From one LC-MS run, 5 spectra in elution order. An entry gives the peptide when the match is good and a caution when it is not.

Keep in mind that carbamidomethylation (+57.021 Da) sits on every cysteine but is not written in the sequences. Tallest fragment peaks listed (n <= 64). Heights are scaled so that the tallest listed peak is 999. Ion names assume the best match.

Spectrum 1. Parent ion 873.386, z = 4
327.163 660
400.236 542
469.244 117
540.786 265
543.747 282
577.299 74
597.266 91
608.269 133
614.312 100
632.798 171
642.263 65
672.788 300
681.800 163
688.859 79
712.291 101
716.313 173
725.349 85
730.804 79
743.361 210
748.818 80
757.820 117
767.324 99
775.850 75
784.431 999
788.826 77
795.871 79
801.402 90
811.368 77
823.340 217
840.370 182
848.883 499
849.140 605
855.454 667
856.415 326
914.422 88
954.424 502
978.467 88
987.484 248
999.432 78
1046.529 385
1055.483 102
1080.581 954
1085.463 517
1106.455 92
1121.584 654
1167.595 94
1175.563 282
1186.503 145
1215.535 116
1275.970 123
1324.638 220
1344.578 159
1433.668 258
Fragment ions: 400.236 y4+, 784.431 y8+, 855.454 y9+, 1080.581 y11+, 540.786 y11++, 327.163 b4+, 469.244 b6+, 681.800 b14++, 823.340 b17++, 914.422 y19-H2O++, 543.747 b12-H2O++, 1215.535 b13-H2O+, 608.269 b13-H2O++, 1344.578 b14-H2O+, 632.798 b14-H3PO4++, 672.788 b14-H2O++, 848.883 parent-H3PO4++++, 849.140 parent-H3PO4++++ iso1
Peptide call: [Acetyl]-AAAAAAGSGT[Phospho]PREEEGPAGEAAAS[Phospho]QPQAPTSVPGAR 25%; or [Acetyl]-AAAAAAGS[Phospho]GT[Phospho]PREEEGPAGEAAASQPQAPTSVPGAR 20%; or [Acetyl]-AAAAAAGS[Phospho]GTPREEEGPAGEAAAS[Phospho]QPQAPTSVPGAR 10%
Same sequence; the site is what is uncertain.
Neutral mass: 3489.515 Da

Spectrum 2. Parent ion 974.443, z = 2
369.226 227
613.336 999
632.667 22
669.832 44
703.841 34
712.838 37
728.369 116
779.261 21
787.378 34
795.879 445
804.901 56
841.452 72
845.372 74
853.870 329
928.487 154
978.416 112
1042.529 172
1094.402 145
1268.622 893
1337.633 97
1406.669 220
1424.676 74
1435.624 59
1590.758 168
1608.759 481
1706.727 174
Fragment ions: 369.226 y3+, 613.336 y5+, 728.369 y6+, 841.452 y7+, 928.487 y8+, 1042.529 y9+, 1268.622 y11+, 1435.624 y12+, 1706.727 y15+, 853.870 y15++, 1337.633 y12-H3PO4+, 1424.676 y13-H3PO4+, 712.838 y13-H3PO4++, 1608.759 y15-H3PO4+
Peptide call: LQPSSS[Phospho]PENSLDPFPPR 99%
Backbone bonds with an ion: 9 of 16; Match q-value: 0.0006; Protein match: Ataxin-2-like protein (ATXN2L, Q8WWM7); Neutral mass: 1946.871 Da

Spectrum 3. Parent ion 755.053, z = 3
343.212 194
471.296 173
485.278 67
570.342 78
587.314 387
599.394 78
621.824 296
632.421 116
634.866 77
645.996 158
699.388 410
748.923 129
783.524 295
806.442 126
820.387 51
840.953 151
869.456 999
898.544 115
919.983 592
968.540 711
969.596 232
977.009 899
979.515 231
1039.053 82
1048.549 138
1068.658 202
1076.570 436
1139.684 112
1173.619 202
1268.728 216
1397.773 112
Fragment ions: 343.212 y3+, 471.296 y4+, 599.394 y5+, 783.524 y7+, 898.544 y8+, 969.596 y9+, 1068.658 y10+, 1139.684 y11+, 570.342 y11++, 1268.728 y12+, 634.866 y12++, 1397.773 y13+, 699.388 y13++, 748.923 y14++, 806.442 y15++, 485.278 b5+, 840.953 y16-H3PO4++, 869.456 y17-H3PO4++, 919.983 y18-H3PO4++, 977.009 y19-H3PO4++
Peptide call: VLNTGS[Phospho]DVEEAVADALKKPAR 90%
Backbone bonds with an ion: 13 of 20; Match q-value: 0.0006; Protein match: CLIP-associating protein 2 (CLASP2, O75122); Neutral mass: 2262.137 Da

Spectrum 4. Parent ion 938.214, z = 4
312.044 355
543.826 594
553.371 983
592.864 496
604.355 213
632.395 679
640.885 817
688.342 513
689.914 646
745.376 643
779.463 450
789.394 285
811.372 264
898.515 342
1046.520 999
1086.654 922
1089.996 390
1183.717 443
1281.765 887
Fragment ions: 553.371 y5+, 779.463 y7+, 1086.654 y10+, 543.826 y10++, 1183.717 y11+, 640.885 y12++, 604.355 b5+
Peptide call: KPSKYPLCSADAAVSTT[Phospho]PPGS[Phospho]PPPPPPLPEPPVLK 20%; or KPSKYPLCSADAAVS[Phospho]TTPPGS[Phospho]PPPPPPLPEPPVLK 5%; or KPSKYPLCSADAAVS[Phospho]TT[Phospho]PPGSPPPPPPLPEPPVLK 5%; or KPSKYPLCSADAAVST[Phospho]TPPGS[Phospho]PPPPPPLPEPPVLK 5%
Same sequence; the site is what is uncertain.
Neutral mass: 3748.827 Da

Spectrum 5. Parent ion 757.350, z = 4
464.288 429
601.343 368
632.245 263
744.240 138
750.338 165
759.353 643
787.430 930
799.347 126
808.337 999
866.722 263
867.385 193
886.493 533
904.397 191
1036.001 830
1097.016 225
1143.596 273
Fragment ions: 464.288 y4+, 601.343 y5+, 787.430 y6+, 886.493 y7+, 1143.596 y9+, 1036.001 y17++, 866.722 y22+++
Peptide call: SLVESVSSS[Phospho]PNKESNEEEQVWHFLGK 35%; or SLVES[Phospho]VSSSPNKESNEEEQVWHFLGK 20%; or SLVESVS[Phospho]SSPNKESNEEEQVWHFLGK 15%; or S[Phospho]LVESVSSSPNKESNEEEQVWHFLGK 15%
Same sequence; the site is what is uncertain.
Neutral mass: 3025.371 Da

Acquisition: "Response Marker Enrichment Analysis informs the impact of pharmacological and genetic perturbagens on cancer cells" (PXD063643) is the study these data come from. Species sampled: Homo sapiens. This study builds and validates an enrichment method, Response Marker Enrichment Analysis, for inferring the effects of drugs on cancer cells from proteomics data. In this phosphoproteomics set, three acute myeloid leukaemia cell lines (P31/FUJ, MV4-11, HL-60) were treated with cytarabine for 2, 6 or 24 hours or left as controls, in triplicate, to build compound activity marker signatures. The sample: strain: HL-60; material: acute myeloid leukaemia cell line cells; health: acute myeloid leukaemia; treatment: cytarabine; dose: 2 µM; time: 6 h; extract: phosphopeptide enrichment (TiO2). enzyme=trypsin. Instrument | Q Exactive.